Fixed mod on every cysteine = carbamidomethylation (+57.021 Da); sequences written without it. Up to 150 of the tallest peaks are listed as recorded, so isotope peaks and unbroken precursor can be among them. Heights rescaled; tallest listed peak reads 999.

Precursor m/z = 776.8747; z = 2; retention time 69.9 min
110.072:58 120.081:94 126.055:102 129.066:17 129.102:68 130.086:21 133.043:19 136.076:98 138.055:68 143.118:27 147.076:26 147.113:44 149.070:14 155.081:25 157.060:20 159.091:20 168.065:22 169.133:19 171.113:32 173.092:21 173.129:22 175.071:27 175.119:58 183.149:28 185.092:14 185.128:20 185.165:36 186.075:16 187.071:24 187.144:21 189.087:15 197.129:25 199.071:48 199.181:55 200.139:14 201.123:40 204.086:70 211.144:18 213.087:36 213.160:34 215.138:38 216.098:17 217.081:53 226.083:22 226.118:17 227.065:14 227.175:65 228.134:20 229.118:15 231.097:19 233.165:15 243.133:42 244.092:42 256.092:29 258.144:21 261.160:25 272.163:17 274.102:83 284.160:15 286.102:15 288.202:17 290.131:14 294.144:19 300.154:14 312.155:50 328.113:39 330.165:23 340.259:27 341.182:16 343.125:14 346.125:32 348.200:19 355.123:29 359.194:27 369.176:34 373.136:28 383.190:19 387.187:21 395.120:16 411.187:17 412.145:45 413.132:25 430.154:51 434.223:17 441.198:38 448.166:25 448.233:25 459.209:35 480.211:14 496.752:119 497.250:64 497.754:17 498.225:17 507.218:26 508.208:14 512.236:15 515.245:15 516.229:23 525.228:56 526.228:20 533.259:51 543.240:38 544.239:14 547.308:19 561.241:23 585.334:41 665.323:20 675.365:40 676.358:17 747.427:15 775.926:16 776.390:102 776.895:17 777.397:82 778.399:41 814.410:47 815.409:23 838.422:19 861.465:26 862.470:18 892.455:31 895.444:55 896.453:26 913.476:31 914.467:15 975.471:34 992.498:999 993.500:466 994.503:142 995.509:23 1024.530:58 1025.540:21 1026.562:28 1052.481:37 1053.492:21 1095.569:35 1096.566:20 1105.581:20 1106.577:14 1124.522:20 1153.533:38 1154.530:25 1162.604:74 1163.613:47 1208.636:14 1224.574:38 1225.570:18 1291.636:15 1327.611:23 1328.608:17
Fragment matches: 175.119 y1 +R, 288.202 y2 +L, 448.233 y3 +C, 675.365 y5 +NL, 838.422 y6 +Y, 895.444 y7 +G, 992.498 y8 +P, 496.752 y8(2+), 1105.581 y9 +L, 1162.604 y10 +G, 1291.636 y11 +E, 175.071 b2 +SS, 448.166 b5 +SEG, 975.471 y8-NH3, 157.060 b2-H2O, 244.092 b3-H2O, 373.136 b4-H2O, 430.154 b5-H2O, 543.240 b6-H2O, 147.076 a2, 256.092 internal-SEG-H2O, 274.102 internal-SEG, 300.154 internal-EGL, 387.187 internal-SEGL, 133.043 immonium C(cam), 136.076 immonium Y, 497.250 y8(2+) iso1, 497.754 y8(2+) iso2, 544.239 b6-H2O iso1, 896.453 y7 iso1, 993.500 y8 iso1, 994.503 y8 iso2, 995.509 y8 iso3, 1106.577 y9 iso1, 1163.613 y10 iso1
Peptide candidates:
1) SSSEGLPGYNLCLR	0.99
PTMs: only the fixed ones | Chemical formula: C65H105N19O23S | Mass error: -0.2 ppm | Species: Giardia intestinalis | Order not fixed by the main ion series: N10-L11

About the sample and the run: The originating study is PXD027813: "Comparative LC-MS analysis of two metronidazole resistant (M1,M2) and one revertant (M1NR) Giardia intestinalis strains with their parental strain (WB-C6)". Sample source (organism): Giardia lamblia ATCC 50803. Trophozoites grown to 80% confluence in TYI-S-33, PBS-washed pellets lysed in octyl glucopyranoside/6 M urea, reduced, alkylated, on-filter trypsin digest; label-free 150 min C18 reversed-phase gradient on Q Exactive Plus Orbitrap. The sample: material: trophozoite cells; medium: TYI-S-33; strain: WB-C6; genotype: parental, metronidazole sensitive. Digestion: trypsin. The mass spectrometer used was Q Exactive Plus, with HCD as the fragmentation method.